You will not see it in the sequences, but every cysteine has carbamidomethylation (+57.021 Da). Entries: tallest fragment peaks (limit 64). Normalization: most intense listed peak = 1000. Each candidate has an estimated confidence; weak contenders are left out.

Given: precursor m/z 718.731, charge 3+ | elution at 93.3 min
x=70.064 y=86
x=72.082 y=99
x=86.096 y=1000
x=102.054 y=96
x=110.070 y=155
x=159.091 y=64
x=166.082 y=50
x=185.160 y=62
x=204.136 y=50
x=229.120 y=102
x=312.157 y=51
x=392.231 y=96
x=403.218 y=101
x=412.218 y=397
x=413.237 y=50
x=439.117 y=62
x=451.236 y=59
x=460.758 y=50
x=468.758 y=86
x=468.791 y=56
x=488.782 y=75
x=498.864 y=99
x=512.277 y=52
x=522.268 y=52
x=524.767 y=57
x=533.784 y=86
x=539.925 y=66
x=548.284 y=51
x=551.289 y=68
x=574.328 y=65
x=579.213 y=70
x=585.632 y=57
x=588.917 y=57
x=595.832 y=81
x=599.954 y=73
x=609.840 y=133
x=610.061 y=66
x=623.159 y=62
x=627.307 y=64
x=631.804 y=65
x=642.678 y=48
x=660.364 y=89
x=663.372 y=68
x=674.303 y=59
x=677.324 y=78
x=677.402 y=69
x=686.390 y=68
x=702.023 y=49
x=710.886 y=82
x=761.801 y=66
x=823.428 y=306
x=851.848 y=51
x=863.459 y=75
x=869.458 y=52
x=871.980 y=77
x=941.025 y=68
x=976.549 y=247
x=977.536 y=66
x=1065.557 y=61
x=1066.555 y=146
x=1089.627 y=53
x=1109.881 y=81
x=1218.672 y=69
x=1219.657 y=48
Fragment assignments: 70.06 [imm. P] | 72.08 [imm. V] | 86.10 [imm. L/I] | 102.05 [imm. E] | 110.07 [imm. H] | 229.12 [b2+] | 312.16 [internal PVD] | 403.22 [y7-H2O++] | 412.22 [y7++] | 413.24 [b4+] | 468.76 [y8++] | 488.78 [b9++] | 512.28 [y4+] | 524.77 [y9-NH3++] | 548.28 [internal PVDHV] | 609.84 [b11++] | 627.31 [y5+] | 663.37 [b6+] | 677.32 [internal PVDHVE] | 710.89 [y12++] | 823.43 [y7+] | 863.46 [b8+] | 976.55 [b9+] | 1065.56 [y9+] | 1089.63 [b10+] | 1218.67 [b11+]
What it could be: {"VEIAHIAELIELPVDHVEK": "near certain, 99%"}
Modifications: none
Calculated monoisotopic mass: 2153.1732 Da
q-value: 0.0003
Source protein: 26S proteasome non-ATPase regulatory subunit 11 (L484_020511, W9SB87)
Protein positions: 347-365
Observed mass: 2153.171 Da

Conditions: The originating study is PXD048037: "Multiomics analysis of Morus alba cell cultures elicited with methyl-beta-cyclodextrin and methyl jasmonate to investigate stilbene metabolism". Biological source: Morus alba. Enzyme: trypsin. The peptide ions were fragmented by CID; the mass spectrometer was 6550 iFunnel Q-TOF LC/MS.